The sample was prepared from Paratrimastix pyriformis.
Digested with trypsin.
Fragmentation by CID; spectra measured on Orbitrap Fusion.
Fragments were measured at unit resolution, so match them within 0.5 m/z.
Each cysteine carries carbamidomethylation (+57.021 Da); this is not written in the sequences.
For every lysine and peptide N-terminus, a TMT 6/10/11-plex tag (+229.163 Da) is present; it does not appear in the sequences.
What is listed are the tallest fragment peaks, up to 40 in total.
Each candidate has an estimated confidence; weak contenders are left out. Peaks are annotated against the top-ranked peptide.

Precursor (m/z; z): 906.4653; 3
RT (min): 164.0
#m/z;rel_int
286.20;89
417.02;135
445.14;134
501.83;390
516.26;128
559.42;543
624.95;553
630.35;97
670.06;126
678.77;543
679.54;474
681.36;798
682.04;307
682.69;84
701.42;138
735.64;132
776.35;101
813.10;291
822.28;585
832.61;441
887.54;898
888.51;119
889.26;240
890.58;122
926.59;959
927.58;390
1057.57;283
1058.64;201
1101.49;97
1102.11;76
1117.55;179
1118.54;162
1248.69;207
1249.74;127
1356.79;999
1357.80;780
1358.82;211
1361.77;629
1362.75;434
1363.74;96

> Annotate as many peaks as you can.
y4+ (516.26), y8+ (926.59), y9+ +M (1057.57), y12+ +PTT (1356.79), y12++ (678.77), y13++ +L (735.64), b3+ +EEA (559.42), b5+ +AA (701.42), b6+ +M (832.61), b6++ (417.02), b7+ +G (889.26), b9+ +ID (1117.55), b10+ +M (1248.69), b11+ +L (1361.77), b11++ (681.36), b19++ (1101.49), y12-H2O++ (670.06), b14-H2O++ (822.28), b15-H2O++ (887.54), b4+ or y11++ (630.35), y8+ isotope (927.58), y9+ isotope (1058.64), b10+ isotope (1249.74), y12+ isotope (1357.80), b11+ isotope (1362.75)

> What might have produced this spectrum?
EEAAAMGIDMLPTTMPEAIEVLR
Estimated confidence: 99%

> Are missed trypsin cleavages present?
No, none.

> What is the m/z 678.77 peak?
The ion observed at m/z 678.77 is y12++. It represents the last 12 residues (PTTMPEAIEVLR), charge 2+.